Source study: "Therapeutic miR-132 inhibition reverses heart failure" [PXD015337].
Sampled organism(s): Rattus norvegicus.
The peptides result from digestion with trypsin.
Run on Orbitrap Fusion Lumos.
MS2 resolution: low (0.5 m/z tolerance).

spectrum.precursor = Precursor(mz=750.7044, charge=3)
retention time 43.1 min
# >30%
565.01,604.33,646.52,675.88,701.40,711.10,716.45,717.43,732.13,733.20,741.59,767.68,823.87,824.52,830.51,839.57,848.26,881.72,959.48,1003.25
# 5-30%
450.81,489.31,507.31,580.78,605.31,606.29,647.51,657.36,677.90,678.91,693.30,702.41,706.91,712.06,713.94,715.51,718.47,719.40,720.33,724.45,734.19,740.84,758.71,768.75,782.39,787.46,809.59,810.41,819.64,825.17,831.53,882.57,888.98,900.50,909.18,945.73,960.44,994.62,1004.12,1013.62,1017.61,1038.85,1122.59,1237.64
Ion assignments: y4 at 489.31, y5 at 604.33, y6 at 717.43, y7 at 830.51, y8 at 959.48, y9 at 1122.59, y10 at 1237.64, y11(2+) at 675.88, y19(3+) at 732.13, b6 at 657.36, b9 at 900.50, b9(2+) at 450.81, b10 at 1013.62, b10(2+) at 507.31, b11(2+) at 565.01, b12(2+) at 646.52, b13(2+) at 711.10, b14(2+) at 767.68, b15(2+) at 823.87, b16(2+) at 881.72, b17(2+) at 945.73, b18(2+) at 1003.25, b19(2+) at 1038.85, y5 iso1 at 605.31, y6 iso1 at 718.47, y7 iso1 at 831.53, y8 iso1 at 960.44
First choice: GKRAEDGSVIDYELIDQDAR (very high, 99%)
Modified residues: none
Formula: C94H152N28O36
Calculated mass: 2249.0924 Da
Intensity explained: 55%
Bond coverage: 13 of 19
From protein: Annexin A2 (Anxa2, Q07936)
Location: 177-196
Protein's organism: Rattus norvegicus
Observed mass: 2249.091 Da
Stretches of unproven order: K2-D6, G7-V9